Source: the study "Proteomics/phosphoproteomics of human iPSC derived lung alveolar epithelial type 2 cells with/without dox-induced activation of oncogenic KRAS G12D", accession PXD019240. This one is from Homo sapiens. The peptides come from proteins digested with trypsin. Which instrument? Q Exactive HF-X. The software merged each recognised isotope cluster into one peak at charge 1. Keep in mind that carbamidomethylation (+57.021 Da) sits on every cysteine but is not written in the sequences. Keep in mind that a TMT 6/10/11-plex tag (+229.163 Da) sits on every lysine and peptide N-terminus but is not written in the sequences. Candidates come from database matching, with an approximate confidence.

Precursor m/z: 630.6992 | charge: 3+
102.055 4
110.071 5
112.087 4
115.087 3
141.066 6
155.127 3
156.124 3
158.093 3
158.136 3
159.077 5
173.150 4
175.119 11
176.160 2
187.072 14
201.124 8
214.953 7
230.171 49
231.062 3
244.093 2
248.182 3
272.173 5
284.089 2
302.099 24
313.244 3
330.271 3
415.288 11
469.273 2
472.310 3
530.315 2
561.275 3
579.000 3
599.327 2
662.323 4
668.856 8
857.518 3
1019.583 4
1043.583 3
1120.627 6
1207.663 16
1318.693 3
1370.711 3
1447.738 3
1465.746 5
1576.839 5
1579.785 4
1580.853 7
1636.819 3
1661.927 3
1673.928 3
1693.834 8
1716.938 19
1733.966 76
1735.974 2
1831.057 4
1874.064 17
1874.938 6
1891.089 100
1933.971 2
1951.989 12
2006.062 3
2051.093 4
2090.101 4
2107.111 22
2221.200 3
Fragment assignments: 230.171 tag ion, 175.119 y1, 272.173 y2, 102.055 imm. E, 112.087 imm. R-NH3, 158.093 y1-NH3, 1043.583 y7, 857.518 y5
Sequence: MKEGENNKPR
Probability correct: 90%
Alternatives: none close
Calculated mass: 1889.0762 Da; Error: -0.2 ppm; Bonds covered: 4 of 9; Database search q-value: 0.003; Source protein: Chromobox protein homolog 5 (CBX5, P45973); Residues: 73-82; Precursor neutral mass: 1889.076 Da; Residues whose order the peaks leave open: M1-E3, G4-E5, N6-K8